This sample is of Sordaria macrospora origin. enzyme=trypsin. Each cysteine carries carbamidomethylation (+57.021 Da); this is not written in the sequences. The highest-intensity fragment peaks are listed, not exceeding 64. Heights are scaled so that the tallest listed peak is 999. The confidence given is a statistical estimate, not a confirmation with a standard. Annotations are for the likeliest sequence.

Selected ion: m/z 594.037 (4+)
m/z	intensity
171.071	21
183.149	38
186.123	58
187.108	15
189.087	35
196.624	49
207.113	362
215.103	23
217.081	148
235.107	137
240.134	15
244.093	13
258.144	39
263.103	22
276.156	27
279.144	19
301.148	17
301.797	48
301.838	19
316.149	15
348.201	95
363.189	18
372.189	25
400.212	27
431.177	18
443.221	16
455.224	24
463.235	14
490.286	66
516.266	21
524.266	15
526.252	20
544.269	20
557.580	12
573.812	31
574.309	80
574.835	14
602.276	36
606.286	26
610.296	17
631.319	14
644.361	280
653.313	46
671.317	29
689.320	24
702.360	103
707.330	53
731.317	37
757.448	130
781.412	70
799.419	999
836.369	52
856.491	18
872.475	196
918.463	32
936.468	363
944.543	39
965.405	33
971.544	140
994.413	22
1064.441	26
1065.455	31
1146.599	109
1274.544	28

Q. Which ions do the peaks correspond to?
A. 186.123 int(GK); 189.087 int(DT-CO); 207.113 a2; 217.081 int(DT); 235.107 b2; 258.144 y2-H2O; 263.103 int(FD); 276.156 y2; 301.148 int(GKD); 348.201 int(PIH); 400.212 y7++; 431.177 int(ATEE); 490.286 y4; 516.266 y9-H2O++; 524.266 int(PPDTL); 573.812 y10++; 606.286 b6; 631.319 y11++; 653.313 int(PPDTLE); 689.320 b7-H2O; 702.360 y6; 707.330 b7; 781.412 y7-H2O; 799.419 y7; 836.369 b8; 918.463 y8-H2O; 936.468 y8; 965.405 b9; 1146.599 y10

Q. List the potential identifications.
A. YAGKDATEEFDPIHPPDTLEK (prob. 99%)